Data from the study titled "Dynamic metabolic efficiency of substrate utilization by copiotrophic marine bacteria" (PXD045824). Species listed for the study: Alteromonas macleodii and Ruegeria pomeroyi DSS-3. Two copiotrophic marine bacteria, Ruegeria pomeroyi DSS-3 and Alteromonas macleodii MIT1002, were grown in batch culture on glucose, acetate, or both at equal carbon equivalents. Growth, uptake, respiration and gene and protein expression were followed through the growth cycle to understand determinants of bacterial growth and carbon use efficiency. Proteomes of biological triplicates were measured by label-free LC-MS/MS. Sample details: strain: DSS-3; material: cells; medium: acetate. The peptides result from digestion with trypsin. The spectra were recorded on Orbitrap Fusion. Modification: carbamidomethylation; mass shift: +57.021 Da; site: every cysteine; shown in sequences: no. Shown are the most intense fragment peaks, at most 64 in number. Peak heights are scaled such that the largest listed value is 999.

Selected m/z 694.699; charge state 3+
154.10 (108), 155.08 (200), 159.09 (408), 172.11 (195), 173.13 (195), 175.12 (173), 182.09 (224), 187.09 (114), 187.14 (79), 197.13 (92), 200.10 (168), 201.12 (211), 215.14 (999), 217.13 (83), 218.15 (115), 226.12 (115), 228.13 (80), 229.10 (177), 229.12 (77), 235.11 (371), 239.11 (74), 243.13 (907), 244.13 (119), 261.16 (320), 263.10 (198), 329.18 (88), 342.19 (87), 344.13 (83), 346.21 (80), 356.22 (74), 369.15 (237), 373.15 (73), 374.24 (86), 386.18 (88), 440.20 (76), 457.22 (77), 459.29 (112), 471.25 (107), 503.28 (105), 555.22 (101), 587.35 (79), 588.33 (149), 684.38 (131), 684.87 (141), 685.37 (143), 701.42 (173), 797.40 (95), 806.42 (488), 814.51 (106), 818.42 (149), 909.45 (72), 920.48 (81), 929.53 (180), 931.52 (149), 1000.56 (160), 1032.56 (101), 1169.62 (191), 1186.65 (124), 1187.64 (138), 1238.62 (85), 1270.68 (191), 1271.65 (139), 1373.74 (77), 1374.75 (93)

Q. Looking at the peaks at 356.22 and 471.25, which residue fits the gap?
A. The residue mass of aspartate (D) is 115.03, which matches the gap of 115.03.

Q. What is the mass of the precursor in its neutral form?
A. In daltons, 2081.075, from (m/z − 1.00728) × 3.

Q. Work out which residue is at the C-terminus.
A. Lysine, written K.

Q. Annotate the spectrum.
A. 261.16: y2 +NK | 374.24: y3 +I | 503.28: y4 +E | 818.42: y7 +SLD | 931.52: y8 +L | 1032.56: y9 +T | 1169.62: y10 +H | 1270.68: y11 +T | 806.42: y14²⁺ +PMI | 920.48: y16²⁺ +ID | 243.13: b2 +IE | 356.22: b3 +I | 471.25: b4 +D | 244.13: y2-NH3 | 215.14: a2 | 342.19: int. PMI | 344.13: int. DPM | 457.22: int. IDPM

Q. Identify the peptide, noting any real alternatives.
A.
* IEIDPMITHTLSLDEINK (99%)

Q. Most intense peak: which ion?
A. Ion: a2. m/z: 215.14. Corresponds to the first 2 residues (IE), charge 1+, minus CO.

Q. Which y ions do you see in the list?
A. y2, y3, y4, y7, y8, y9, y10, y11, y14 and y16.

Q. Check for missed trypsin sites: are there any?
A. Missed cleavages: none.